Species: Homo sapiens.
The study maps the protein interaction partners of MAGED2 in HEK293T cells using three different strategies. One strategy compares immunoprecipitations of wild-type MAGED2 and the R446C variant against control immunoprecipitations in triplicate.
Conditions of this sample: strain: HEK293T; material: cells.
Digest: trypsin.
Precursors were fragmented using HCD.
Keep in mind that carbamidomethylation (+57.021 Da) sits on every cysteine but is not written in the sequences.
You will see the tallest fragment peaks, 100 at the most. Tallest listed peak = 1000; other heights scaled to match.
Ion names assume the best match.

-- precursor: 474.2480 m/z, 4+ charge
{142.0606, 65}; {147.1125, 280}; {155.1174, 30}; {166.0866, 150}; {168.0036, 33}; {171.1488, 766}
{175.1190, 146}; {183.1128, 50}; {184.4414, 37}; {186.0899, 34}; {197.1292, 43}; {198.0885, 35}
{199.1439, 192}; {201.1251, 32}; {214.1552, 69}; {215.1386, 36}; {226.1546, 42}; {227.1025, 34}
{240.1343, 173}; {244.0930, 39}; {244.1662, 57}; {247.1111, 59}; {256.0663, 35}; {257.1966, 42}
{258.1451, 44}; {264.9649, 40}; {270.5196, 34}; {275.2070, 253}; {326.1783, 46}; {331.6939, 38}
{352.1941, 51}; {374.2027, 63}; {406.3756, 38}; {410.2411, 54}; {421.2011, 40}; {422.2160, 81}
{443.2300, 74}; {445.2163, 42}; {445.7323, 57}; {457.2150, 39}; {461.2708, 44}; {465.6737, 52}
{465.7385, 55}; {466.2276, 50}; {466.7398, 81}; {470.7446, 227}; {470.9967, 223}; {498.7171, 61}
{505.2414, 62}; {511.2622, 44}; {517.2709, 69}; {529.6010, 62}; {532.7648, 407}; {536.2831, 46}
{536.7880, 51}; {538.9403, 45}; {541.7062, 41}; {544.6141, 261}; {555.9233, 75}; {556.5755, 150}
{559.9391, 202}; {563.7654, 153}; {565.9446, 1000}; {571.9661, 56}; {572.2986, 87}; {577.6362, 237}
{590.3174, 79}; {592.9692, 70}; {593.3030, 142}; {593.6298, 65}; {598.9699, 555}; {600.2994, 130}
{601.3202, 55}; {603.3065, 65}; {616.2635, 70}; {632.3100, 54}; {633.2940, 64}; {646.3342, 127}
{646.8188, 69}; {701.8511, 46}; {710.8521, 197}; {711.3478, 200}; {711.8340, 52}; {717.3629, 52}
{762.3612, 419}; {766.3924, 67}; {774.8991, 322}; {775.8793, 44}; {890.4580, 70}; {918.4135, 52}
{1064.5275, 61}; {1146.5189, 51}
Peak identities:
147.1125  y1
275.2070  y2
461.2708  y4
590.3174  y5
762.3612  y7
890.4580  y8
445.7323  y8^2
1064.5275  y10
532.7648  y10^2
646.3342  y12^2
710.8521  y13^2
774.8991  y14^2
565.9446  y15^3
598.9699  y16^3
199.1439  b2
603.3065  b5
717.3629  b6
257.1966  y2-H2O
572.2986  y5-H2O
701.8511  y13-H2O^2
766.3924  y14-NH3^2
171.1488  a2
183.1128  internal-IS-H2O
201.1251  internal-IS
240.1343  internal-KE-H2O
244.0930  internal-EN
247.1111  internal-VM[Oxidation]
258.1451  internal-KE
711.3478  y13^2+i
Suggested sequence: VVM[Oxidation]KENISSKGDEGEKK
ID confidence: 99%
PTMs: oxidation on M3
Elemental formula: C78H136N22O30S
Calculated mass: 1892.9513 Da
Explained intensity: 55%
Source protein: Cytosolic carboxypeptidase 1 (AGTPBP1, Q9UPW5)
Protein positions: 475-491